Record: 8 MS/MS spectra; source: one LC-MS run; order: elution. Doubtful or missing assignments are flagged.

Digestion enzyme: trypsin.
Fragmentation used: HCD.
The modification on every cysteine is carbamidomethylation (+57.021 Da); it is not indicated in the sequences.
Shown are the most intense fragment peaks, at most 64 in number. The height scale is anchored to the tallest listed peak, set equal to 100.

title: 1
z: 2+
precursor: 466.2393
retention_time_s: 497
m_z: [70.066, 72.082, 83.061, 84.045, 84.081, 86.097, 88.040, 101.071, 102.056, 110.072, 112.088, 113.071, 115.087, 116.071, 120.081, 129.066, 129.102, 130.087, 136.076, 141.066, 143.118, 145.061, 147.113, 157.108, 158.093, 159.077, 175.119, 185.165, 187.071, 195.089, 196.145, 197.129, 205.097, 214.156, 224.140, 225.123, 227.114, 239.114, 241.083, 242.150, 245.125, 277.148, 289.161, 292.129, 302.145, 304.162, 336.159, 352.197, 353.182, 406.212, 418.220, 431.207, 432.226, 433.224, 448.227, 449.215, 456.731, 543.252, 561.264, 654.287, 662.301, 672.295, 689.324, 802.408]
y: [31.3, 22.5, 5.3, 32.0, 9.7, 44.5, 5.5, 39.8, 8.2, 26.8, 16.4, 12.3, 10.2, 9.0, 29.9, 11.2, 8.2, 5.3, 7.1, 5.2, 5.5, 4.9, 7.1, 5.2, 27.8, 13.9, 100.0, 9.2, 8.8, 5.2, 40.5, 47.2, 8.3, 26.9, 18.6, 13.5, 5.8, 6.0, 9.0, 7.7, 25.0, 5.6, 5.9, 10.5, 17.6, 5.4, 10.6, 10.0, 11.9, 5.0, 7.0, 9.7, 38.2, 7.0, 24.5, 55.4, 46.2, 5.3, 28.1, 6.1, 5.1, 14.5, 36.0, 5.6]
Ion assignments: y1 +R 175.119 | y2 +E 304.162 | y4 +GA 432.226 | y5 +E 561.264 | y6 +Q 689.324 | y7 +L 802.408 | b2 +QL 242.150 | y1-H2O 157.108 | y1-NH3 158.093 | y5-H2O 543.252 | y6-NH3 672.295 | y6-H2O++ 336.159 | b2-H2O 224.140 | b2-NH3 225.123 | b3-H2O 352.197 | b3-NH3 353.182 | a1 101.071 | a2 214.156 | prec-H2O++ 456.731 | int(GA) 129.066 | int(EG-CO) 159.077 | int(EG) 187.071 | immonium E-H2O 84.045 | immonium L/I 86.097 | immonium E 102.056 | immonium R-NH3 112.088
Leading candidate: QLQEGAER isolated at M+1 (very strong)
Chemical formula: C37H63N13O15; Explained intensity: 53%; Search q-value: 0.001

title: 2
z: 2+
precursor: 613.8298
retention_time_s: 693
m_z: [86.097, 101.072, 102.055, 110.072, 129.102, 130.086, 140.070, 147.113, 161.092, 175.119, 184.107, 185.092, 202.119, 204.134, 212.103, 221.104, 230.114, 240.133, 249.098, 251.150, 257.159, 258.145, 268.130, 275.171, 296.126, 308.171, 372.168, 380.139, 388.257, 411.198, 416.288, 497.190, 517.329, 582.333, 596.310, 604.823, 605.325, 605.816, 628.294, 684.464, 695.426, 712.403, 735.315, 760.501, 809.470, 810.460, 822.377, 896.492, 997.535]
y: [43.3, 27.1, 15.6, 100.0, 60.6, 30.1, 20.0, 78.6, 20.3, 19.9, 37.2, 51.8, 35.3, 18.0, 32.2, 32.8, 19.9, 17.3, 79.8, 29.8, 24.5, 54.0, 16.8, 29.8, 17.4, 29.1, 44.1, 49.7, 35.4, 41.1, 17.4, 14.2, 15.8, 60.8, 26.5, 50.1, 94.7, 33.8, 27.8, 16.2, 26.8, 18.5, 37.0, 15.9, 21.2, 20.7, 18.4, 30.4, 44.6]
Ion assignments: y1 +K 147.113 | y2 +Q 275.171 | y3 +L 388.257 | y5 +GH 582.333 | y6 +L 695.426 | y7 +N 809.470 | y8 +S 896.492 | y9 +T 997.535 | b2 +QT 230.114 | y1-H2O 129.102 | y1-NH3 130.086 | y2-H2O 257.159 | y2-NH3 258.145 | b2-H2O 212.103 | b6-NH3 628.294 | b8-NH3 822.377 | b8-H2O++ 411.198 | a1 101.072 | a2 202.119 | prec-H2O++ 604.823 | prec-NH3++ 605.325 | int(HL) 251.150 | int(LGH) 308.171 | immonium L/I 86.097 | immonium H 110.072
Leading candidate: QTTSNLGHLQK (very strong)
Chemical formula: C51H87N17O18; Error: +2.9 ppm; Explained intensity: 61%; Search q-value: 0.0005

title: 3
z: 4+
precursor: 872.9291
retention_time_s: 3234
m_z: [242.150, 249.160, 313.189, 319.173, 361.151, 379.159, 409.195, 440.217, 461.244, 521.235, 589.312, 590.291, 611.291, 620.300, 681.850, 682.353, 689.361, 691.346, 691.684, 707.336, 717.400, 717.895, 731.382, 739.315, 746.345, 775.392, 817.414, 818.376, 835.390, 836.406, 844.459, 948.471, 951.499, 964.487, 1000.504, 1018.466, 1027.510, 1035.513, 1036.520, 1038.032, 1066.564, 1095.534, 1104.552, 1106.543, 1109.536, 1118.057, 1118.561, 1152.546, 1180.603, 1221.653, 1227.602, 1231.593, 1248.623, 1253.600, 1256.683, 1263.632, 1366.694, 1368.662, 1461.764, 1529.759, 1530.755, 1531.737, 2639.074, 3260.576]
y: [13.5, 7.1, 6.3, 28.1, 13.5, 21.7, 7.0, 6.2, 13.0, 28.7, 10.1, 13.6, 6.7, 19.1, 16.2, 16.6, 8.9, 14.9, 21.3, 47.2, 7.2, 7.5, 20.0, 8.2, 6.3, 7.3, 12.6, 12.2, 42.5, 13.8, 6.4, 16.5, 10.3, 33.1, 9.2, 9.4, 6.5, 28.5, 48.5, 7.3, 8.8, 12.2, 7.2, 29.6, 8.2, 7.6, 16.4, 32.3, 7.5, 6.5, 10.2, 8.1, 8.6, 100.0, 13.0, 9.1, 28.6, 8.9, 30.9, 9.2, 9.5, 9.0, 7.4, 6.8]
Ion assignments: y3 +GSR 319.173 | y5 +SD 521.235 | y6 +V 620.300 | y7 +S 707.336 | y8 +Q 835.390 | y9 +L 948.471 | y10 +S 1035.513 | y11 +A 1106.543 | y12 +F 1253.600 | b2 +IQ 242.150 | b3 +A 313.189 | b10++ 589.312 | b12++ +AN 681.850 | b13 +V 1461.764 | b13++ 731.382 | b19+++ 691.684 | b20++ +Y 1118.561 | b22++ +FA 1227.602 | y8-NH3 818.376 | y8-H2O++ 409.195 | y10-NH3 1018.466 | b20-H2O++ 1109.536 | int(PLND) 440.217 | b12++ 13C 682.353
Leading candidate: IQAVYHVTQHANVPLNDN(deam)GYFASLQSVSDGSR (moderate) / IQAVYHVTQHANVPLN(deam)DNGYFASLQSVSDGSR (very weak) / IQAVYHVTQHANVPLNDNGYFASLQSVSDGSR isolated at M+1 (very weak)

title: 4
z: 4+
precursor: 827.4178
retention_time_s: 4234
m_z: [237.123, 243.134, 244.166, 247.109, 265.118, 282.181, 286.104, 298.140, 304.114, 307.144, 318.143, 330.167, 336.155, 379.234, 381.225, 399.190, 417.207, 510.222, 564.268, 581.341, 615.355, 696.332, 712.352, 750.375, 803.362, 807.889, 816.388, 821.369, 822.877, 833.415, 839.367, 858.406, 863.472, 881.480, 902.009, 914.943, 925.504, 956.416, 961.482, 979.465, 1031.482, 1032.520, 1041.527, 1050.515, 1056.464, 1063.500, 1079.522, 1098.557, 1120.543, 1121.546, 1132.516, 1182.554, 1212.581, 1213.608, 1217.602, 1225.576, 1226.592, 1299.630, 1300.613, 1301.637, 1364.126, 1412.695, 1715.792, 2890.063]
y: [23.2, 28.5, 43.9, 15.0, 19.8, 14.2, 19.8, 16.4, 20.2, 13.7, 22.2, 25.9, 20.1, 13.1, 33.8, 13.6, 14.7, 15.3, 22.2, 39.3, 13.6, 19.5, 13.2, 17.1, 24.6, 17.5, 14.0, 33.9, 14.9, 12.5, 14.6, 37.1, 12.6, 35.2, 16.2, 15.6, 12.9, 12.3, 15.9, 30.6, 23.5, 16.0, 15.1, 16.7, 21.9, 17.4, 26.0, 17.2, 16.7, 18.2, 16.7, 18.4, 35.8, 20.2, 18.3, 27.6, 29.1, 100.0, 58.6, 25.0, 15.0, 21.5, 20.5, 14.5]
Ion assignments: y2 +PK 244.166 | y3 +H 381.225 | y5 +SL 581.341 | y8 +SNV 881.480 | y11 +DDT 1212.581 | y12 +S 1299.630 | y13 +I 1412.695 | y14++ +S 750.375 | y15++ +D 807.889 | y16 +T 1715.792 | y16++ 858.406 | y17++ +L 914.943 | y18++ +E 979.465 | y20++ +SI 1079.522 | b2 +YT 265.118 | b3 +A 336.155 | b5 +LD 564.268 | b8 +STS 839.367 | y8-H2O 863.472 | y21-NH3++ 1120.543 | b2-H2O 247.109 | b3-H2O 318.143 | b8-H2O 821.369 | b12-H2O 1217.602 | a2 237.123 | int(IE) 243.134 | int(DST-H2O) 286.104 | int(DST) 304.114 | int(SIE) 330.167
Leading candidate: YTALDSTSPLVSIELTDSISDDTSNVSLHPK isolated at M+1 (very strong)
Chemical formula: C142H229N35O55; Explained intensity: 55%; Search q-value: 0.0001

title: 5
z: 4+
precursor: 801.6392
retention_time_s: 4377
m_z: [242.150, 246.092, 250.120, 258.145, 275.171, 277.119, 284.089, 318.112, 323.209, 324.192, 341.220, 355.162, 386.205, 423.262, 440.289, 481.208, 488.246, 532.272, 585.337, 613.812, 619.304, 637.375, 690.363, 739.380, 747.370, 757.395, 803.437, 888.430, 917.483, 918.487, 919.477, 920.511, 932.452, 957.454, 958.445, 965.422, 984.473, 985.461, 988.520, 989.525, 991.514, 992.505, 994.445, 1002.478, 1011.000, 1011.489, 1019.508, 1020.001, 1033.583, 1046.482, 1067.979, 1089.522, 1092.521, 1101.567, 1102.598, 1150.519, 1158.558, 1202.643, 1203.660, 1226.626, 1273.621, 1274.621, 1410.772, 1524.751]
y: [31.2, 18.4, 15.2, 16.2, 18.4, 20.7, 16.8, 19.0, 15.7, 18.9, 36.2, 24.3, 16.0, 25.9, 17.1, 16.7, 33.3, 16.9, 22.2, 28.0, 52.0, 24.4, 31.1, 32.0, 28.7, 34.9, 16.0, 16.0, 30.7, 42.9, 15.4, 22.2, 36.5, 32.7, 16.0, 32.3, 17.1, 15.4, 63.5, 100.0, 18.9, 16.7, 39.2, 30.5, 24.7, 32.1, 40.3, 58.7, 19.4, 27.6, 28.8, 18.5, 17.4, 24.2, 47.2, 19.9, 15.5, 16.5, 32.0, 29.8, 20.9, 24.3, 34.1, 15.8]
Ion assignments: y2 +QK 275.171 | y4 +QE 532.272 | y5 +S 619.304 | y6 +Q 747.370 | y8 +GQ 932.452 | y9 +N 1046.482 | y11 +NI 1273.621 | y18++ 1019.508 | b2 +QL 242.150 | b3 +V 341.220 | b4 +V 440.289 | b7 +MGE 757.395 | b8 +M 888.430 | b9 +N 1002.478 | y2-NH3 258.145 | y3-H2O 386.205 | y18-NH3++ 1011.000 | y19-NH3++ 1092.521 | b3-H2O 323.209 | b3-NH3 324.192 | b4-NH3 423.262 | b7-H2O 739.380 | b9-H2O 984.473 | b9-NH3 985.461 | int(MGE) 318.112 | y18++ 13C 1020.001 | y11 13C 1274.621
Leading candidate: QLVVMGEMNYGENTIHININGQQSQEQK isolated at M+1 (moderate) / QLVVMGEMNYGENTIHIN(deam)INGQQSQEQK (very weak) / QLVVMGEMNYGEN(deam)TIHININGQQSQEQK (very weak)

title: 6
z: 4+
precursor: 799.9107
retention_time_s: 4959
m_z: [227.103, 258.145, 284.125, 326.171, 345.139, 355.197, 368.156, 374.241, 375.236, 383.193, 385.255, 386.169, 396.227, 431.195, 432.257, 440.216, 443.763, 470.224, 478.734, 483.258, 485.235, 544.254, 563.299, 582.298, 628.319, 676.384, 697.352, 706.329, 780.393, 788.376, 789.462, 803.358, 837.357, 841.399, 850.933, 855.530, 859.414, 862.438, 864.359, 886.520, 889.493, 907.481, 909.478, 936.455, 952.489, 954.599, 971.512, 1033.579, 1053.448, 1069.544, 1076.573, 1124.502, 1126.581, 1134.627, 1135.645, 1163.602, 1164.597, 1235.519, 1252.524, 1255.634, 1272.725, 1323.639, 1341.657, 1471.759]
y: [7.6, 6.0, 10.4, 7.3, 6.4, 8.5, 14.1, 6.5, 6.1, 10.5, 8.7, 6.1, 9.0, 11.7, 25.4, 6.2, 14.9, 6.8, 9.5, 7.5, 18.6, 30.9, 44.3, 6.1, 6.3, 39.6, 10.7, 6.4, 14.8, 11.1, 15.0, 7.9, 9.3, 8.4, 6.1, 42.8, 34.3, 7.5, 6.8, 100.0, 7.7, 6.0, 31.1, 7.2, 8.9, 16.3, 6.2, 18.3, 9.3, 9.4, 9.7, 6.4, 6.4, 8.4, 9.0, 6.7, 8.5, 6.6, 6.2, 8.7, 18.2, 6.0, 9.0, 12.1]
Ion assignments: y3 +SLR 375.236 | y4 +G 432.257 | y5 +M 563.299 | y6 +I 676.384 | y7 +L 789.462 | y8 +P 886.520 | y8++ 443.763 | y9 +F 1033.579 | y10 +T 1134.627 | y13 +SSY 1471.759 | b5 544.254 | b7 +PF 788.376 | b8 +A 859.414 | b9++ +P 478.734 | b10 +L 1069.544 | b11 +G 1126.581 | b13 +QS 1341.657 | b17++ 862.438 | b8-H2O 841.399 | b13-H2O 1323.639 | int(PE) 227.103 | int(GSL) 258.145 | int(PEG) 284.125 | int(PEGV) 383.193 | int(PLGQ) 396.227 | int(PEGVS) 470.224 | int(PLGQS) 483.258
Leading candidate: ASFHTPFAPLGQSPEGVSSYTFPLIMGSLR isolated at M+2 (very strong)
Chemical formula: C147H220N36O42S; Explained intensity: 55%; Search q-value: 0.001

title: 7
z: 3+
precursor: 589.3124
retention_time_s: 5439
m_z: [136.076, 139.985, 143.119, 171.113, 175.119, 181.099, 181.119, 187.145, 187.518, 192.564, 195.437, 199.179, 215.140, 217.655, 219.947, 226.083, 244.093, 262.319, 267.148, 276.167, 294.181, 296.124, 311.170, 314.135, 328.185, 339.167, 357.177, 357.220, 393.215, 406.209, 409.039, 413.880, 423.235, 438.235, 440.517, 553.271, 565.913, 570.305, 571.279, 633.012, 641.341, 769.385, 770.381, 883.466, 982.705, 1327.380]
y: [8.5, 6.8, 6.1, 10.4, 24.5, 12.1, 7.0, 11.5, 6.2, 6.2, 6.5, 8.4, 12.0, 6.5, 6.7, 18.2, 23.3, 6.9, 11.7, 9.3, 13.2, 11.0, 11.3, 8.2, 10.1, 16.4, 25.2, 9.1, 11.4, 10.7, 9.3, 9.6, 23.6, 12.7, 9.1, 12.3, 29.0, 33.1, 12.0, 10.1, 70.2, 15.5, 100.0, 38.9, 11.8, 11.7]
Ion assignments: y1 +R 175.119 | y2 +T 276.167 | y3 +F 423.235 | y4 +F 570.305 | y5 +A 641.341 | y6 +E 770.381 | y7 +I 883.466 | b2 +EN 244.093 | b3 +I 357.177 | b5 +VD 571.279 | y3-NH3 406.209 | b2-H2O 226.083 | b3-H2O 339.167 | b4-H2O 438.235 | int(TL-CO) 187.145 | int(TL) 215.140 | int(DPT-H2O) 296.124 | int(DPT) 314.135 | int(IVD) 328.185
Leading candidate: ENIVDPTLIEAFFTR isolated at M+1 (very strong)
Chemical formula: C81H125N19O25; Explained intensity: 63%; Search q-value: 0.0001

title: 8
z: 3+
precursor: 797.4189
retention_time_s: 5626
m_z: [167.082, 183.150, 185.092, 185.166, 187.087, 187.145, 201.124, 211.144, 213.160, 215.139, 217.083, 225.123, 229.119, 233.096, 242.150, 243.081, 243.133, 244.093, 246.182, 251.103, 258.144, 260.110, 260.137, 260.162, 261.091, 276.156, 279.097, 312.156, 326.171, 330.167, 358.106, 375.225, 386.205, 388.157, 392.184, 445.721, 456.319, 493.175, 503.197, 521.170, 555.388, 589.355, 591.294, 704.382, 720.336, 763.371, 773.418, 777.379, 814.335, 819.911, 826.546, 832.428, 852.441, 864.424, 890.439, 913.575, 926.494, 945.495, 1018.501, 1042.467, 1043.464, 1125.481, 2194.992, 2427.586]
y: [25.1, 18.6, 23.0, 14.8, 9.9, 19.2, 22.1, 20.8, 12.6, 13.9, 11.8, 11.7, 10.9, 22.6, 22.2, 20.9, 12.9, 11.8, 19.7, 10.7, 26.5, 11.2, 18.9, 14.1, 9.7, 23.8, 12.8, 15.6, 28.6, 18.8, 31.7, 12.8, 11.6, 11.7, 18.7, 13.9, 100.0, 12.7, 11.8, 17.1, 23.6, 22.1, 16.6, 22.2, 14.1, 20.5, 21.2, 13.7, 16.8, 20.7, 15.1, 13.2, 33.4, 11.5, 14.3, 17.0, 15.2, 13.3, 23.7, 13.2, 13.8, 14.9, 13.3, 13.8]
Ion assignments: y2 +VK 246.182 | y4 +PL 456.319 | y5 +V 555.388 | y8 +SAL 826.546 | y9 +S 913.575 | b2 +MQ 260.110 | b4 +QD 503.197 | b7 +PDV 814.335 | b9 +LD 1042.467 | b2-NH3 243.081 | b10-H2O 1125.481 | int(PDV) 312.156 | int(LDT) 330.167 | b9 13C 1043.464
Leading candidate: MQQDPDVLDTWFSSALVPLVK isolated at M+1 (strong)
Chemical formula: C109H169N25O33S; Explained intensity: 27%; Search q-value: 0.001